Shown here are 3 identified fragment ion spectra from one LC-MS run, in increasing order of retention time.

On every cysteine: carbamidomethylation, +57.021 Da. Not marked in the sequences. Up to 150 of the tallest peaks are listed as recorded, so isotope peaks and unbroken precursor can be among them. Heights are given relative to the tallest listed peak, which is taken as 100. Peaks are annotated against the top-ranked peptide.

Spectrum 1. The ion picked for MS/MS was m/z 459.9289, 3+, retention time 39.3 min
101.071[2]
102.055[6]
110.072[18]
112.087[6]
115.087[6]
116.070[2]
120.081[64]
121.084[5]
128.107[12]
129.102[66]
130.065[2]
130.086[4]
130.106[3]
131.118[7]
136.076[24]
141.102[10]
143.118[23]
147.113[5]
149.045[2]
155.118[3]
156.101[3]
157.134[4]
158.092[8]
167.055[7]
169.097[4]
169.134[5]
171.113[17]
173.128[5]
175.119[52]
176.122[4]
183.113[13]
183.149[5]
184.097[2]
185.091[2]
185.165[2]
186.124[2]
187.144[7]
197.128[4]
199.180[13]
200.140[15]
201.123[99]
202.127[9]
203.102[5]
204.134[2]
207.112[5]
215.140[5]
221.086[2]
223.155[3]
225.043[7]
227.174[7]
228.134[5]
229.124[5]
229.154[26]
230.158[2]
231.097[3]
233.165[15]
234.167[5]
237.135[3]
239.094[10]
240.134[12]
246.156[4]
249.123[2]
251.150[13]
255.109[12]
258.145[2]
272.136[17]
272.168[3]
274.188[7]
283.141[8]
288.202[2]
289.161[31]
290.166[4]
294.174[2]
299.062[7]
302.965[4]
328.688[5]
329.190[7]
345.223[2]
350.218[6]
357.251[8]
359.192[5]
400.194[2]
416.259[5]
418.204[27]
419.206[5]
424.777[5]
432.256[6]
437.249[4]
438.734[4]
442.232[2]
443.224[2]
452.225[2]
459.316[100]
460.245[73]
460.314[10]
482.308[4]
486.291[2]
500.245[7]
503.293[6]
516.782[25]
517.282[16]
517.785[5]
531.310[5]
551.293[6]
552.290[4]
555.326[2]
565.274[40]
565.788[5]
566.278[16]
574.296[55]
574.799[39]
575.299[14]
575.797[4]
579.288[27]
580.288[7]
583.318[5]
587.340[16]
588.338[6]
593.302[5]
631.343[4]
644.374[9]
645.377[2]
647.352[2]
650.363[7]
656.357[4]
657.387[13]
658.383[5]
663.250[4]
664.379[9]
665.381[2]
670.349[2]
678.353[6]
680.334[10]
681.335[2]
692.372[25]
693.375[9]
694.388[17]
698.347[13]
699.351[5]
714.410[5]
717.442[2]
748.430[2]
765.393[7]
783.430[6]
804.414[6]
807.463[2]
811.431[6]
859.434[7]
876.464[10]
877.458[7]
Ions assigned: 229.154 y2; 357.251 y3; 486.291 y4; 587.340 y5; 294.174 y5^2+; 251.150 b2; 350.218 b3; 579.288 b6; 692.372 b7; 223.155 a2; 551.293 a6; 664.379 a7; 102.055 Imm-E; 110.072 Imm-H; 230.158 y2 iso1; 580.288 b6 iso1; 588.338 y5 iso1; 665.381 a7 iso1; 693.375 b7 iso1
Peptide call: LHVDGGLVTEKPL - good
Explained intensity: 12%
Apparently also in the isolation window: DLDRPTLFENR [z=3] - 175.119 y1; 289.161 y2; 418.204 y3; 500.245 b4; 565.274 y4; 678.353 y5; 698.347 b6; 811.431 b7

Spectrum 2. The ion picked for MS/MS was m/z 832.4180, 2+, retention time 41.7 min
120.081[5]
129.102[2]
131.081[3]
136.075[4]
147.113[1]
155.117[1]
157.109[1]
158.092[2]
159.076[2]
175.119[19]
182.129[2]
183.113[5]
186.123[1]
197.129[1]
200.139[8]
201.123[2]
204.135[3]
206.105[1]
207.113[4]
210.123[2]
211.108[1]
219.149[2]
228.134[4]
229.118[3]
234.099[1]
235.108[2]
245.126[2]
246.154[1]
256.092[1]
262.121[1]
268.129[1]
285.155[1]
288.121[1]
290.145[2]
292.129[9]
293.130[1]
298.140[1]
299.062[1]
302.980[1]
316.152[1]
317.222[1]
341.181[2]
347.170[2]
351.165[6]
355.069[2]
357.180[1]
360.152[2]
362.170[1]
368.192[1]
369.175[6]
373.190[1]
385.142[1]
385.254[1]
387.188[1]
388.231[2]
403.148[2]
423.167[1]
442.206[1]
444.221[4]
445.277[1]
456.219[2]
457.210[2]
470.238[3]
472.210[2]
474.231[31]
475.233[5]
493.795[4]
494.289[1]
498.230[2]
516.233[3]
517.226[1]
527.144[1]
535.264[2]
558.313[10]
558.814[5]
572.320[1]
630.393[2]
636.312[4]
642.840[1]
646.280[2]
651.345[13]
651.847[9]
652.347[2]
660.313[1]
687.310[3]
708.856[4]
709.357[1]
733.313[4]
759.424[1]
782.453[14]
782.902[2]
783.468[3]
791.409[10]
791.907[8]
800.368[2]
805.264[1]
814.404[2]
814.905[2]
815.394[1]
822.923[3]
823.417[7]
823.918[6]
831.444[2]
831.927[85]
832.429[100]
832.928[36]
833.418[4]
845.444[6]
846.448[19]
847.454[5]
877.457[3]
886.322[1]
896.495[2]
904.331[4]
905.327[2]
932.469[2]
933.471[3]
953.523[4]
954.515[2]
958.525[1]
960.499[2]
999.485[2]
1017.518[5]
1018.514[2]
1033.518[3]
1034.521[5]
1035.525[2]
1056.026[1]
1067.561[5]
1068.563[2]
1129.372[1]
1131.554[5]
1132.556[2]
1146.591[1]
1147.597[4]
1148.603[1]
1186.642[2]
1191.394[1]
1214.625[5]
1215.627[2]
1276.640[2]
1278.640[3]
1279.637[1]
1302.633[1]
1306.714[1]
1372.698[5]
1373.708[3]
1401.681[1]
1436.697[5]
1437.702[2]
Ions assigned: 175.119 y1; 246.154 y2; 388.231 y4; 535.264 y5; 636.312 y6; 846.448 y8; 960.499 y9; 1017.518 y10; 1131.554 y11; 1278.640 y12; 1436.697 y14; 228.134 b2; 285.155 b3; 157.109 y1-H2O; 158.092 y1-NH3; 782.453 y8-CH4SO; 896.495 y9-CH4SO; 953.523 y10-CH4SO; 999.485 y10-H2O; 1067.561 y11-CH4SO; 1214.625 y12-CH4SO; 1372.698 y14-CH4SO; 210.123 b2-H2O; 211.108 b2-NH3; 268.129 b3-NH3; 368.192 b4-H2O; 369.175 b4-NH3; 687.310 b7-NH3; 800.368 b8-H2O; 200.139 a2; 823.417 prec-H2O^2+; 120.081 Imm-F; 823.918 prec-H2O^2+ iso1; 847.454 y8 iso1; 1018.514 y10 iso1; 1068.563 y11-CH4SO iso1; 1132.556 y11 iso1; 1215.627 y12-CH4SO iso1; 1279.637 y12 iso1; 1373.708 y14-CH4SO iso1; 1437.702 y14 iso1
Peptide call: QVGTFNGNPLTM[+15.9949]AAAR - firm
Explained intensity: 26%
Apparently also in the isolation window: IDSAELTSGDEVQIGK [z=2] - 147.113 y1; 204.135 y2; 229.118 b2; 316.152 b3; 387.188 b4; 445.277 y4; 516.233 b5; 932.469 y9; 1033.518 y10

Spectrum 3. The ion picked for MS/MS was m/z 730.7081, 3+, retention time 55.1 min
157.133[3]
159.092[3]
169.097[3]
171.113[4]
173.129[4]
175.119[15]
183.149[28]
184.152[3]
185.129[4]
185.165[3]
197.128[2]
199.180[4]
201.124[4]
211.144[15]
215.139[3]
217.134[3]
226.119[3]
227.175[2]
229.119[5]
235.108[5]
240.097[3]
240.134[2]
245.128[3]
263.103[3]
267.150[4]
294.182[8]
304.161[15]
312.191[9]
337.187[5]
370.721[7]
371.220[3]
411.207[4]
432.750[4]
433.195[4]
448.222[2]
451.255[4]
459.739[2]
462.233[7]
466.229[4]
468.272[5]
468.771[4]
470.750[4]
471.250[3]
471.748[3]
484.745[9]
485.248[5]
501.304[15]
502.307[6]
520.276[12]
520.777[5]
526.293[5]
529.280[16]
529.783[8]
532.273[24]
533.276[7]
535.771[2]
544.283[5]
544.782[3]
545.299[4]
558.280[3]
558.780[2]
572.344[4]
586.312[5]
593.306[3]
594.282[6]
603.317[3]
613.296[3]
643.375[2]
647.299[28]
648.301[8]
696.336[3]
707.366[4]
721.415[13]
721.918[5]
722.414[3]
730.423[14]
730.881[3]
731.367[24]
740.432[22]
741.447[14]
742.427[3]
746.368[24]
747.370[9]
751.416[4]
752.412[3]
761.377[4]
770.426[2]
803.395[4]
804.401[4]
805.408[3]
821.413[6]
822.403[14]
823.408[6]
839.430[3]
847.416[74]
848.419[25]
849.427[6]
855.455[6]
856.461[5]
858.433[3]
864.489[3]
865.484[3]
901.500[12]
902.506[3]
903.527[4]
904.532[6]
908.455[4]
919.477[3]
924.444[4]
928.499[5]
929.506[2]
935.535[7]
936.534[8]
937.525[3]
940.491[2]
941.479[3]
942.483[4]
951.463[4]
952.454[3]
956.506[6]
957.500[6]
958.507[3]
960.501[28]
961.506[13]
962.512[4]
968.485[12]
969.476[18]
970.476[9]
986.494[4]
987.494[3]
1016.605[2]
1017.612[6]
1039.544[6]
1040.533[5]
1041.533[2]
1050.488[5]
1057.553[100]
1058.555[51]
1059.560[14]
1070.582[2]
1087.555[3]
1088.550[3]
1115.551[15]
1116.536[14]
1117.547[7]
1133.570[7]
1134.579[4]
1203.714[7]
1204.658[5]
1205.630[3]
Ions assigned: 175.119 y1; 304.161 y2; 532.273 y4; 647.299 y5; 746.368 y6; 847.416 y7; 960.501 y8; 1057.553 y9; 529.280 y9^2+; 226.119 b2; 839.430 b7; 986.494 b8; 1133.570 b9; 942.483 y8-H2O; 1039.544 y9-H2O; 1040.533 y9-NH3; 520.276 y9-H2O^2+; 337.187 b3-NH3; 169.097 b3-NH3^2+; 466.229 b4-NH3; 593.306 b5-H2O; 707.366 b6-NH3; 821.413 b7-H2O; 822.403 b7-NH3; 968.485 b8-H2O; 969.476 b8-NH3; 484.745 b8-H2O^2+; 1115.551 b9-H2O; 1116.536 b9-NH3; 558.280 b9-H2O^2+; 173.129 int. TV-CO; 183.149 int. PL-CO; 197.128 int. LT-H2O; 201.124 int. TV; 211.144 int. PL; 215.139 int. LT; 217.134 int. FP-CO; 229.119 int. LD; 235.108 int. DF-CO; 245.128 int. FP; 263.103 int. DF; 294.182 int. PLT-H2O; 312.191 int. PLT; 184.152 int. PL-CO iso1; 485.248 b8-H2O^2+ iso1; 520.777 y9-H2O^2+ iso1; 529.783 y9^2+ iso1; 533.276 y4 iso1; 558.780 b9-H2O^2+ iso1; 648.301 y5 iso1; 747.370 y6 iso1; 823.408 b7-NH3 iso1; 848.419 y7 iso1; 849.427 y7 iso2; 961.506 y8 iso1; 962.512 y8 iso2; 970.476 b8-NH3 iso1; 987.494 b8 iso1; 1041.533 y9-NH3 iso1; 1058.555 y9 iso1; 1059.560 y9 iso2; 1117.547 b9-NH3 iso1; 1134.579 b9 iso1
Peptide call: QPKEQLDFFPLTVDVEER - firm
Explained intensity: 64%
Apparently also in the isolation window: ILGQNPQLALALTDPAAPASVK [z=3] - 227.175 b2; 501.304 y5; 572.344 y6; 643.375 y7; 740.432 y8; 855.455 y9; 864.489 b8; 935.535 b9; 956.506 y10

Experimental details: The sample was taken from Frankia alni ACN14a. Sample details: strain: ACN14a. Proteins were subjected to digestion with trypsin. Source instrument: Q Exactive.